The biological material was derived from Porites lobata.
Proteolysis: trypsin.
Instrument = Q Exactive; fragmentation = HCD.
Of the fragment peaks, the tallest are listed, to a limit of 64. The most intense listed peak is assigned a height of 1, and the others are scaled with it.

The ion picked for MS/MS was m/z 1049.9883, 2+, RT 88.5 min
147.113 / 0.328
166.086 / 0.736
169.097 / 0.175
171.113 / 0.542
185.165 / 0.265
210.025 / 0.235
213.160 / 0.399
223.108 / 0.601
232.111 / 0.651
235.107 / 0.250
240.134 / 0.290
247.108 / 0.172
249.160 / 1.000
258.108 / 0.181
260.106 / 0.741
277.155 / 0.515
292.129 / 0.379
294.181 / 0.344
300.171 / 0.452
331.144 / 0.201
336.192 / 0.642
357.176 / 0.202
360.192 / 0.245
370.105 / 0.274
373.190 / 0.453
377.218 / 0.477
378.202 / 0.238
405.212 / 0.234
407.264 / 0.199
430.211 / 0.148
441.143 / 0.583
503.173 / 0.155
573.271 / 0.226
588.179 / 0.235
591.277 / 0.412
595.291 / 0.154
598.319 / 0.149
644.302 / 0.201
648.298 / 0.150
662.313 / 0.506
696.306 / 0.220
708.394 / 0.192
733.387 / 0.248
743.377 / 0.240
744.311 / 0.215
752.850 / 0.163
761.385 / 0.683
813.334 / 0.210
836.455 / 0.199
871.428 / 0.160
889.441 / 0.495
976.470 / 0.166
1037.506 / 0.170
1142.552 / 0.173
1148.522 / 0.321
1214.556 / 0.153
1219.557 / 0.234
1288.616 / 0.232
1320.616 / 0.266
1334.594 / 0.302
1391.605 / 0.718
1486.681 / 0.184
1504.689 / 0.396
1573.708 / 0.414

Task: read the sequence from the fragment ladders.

With m/z 1049.9883 and charge 2+, the precursor has a neutral mass of 2097.962 Da.

For the y series, read from the C-terminus and start from water plus a proton (19.018):
y1 166.086: +147.068 = F
y2 223.108: +57.022 = G
y3 336.192: +113.084 = L/I
y5 595.291: +259.099 = a mass that would fit C(+57.02) + V, or M + Q
The whole peptide (MH+) lies 1503.68 above the last y ion, matching a gap (residues unknown)

The b ions, taken from the N-terminus, build up from a proton (1.007):
b2 235.107: +234.100 = a mass that would fit A + Y, or F + S, or H + P
b3 292.129: +57.022 = G
b4 405.212: +113.083 = L/I
b 591.277: +186.065 = a mass that would fit W, or A + D, or E + G
b 662.313: +71.036 = A
b 761.385: +99.072 = V
b 889.441: +128.056 = Q
b 976.470: +87.029 = S
b 1148.522: +172.052 = a mass that would fit D + G
b 1219.557: +71.035 = A
b 1334.594: +115.037 = D
b 1391.605: +57.011 = G
b 1504.689: +113.084 = L/I

Partial sequence: [gap 234.100]GL[gap 186.065]AVQS[gap 172.052]ADGL[gap 259.099]LGF. L is written for L/I.

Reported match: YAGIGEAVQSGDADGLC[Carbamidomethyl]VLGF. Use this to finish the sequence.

234.100 = YA (calculated 234.100)
186.065 = GE (calculated 186.064)
172.052 = GD (calculated 172.048)
259.099 = C[Carbamidomethyl]V (calculated 259.099)
The whole peptide comes to 2097.968 Da, against 2097.962 measured.

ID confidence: confident, 99%
Ion assignments:
166.086 y1
223.108 y2
336.192 y3
595.291 y5
235.107 b2
292.129 b3
405.212 b4
591.277 b6
662.313 b7
761.385 b8
889.441 b9
976.470 b10
1148.522 b12
1219.557 b13
1334.594 b14
1391.605 b15
1504.689 b16
573.271 b6-H2O
644.302 b7-H2O
743.377 b8-H2O
871.428 b9-H2O
1486.681 b16-H2O
377.218 a4
733.387 a8
258.108 int(GEA)
331.144 int(GLC[Carbamidomethyl])
357.176 int(GIGE)
373.190 int(LC[Carbamidomethyl]V)
430.211 int(GLC[Carbamidomethyl]V)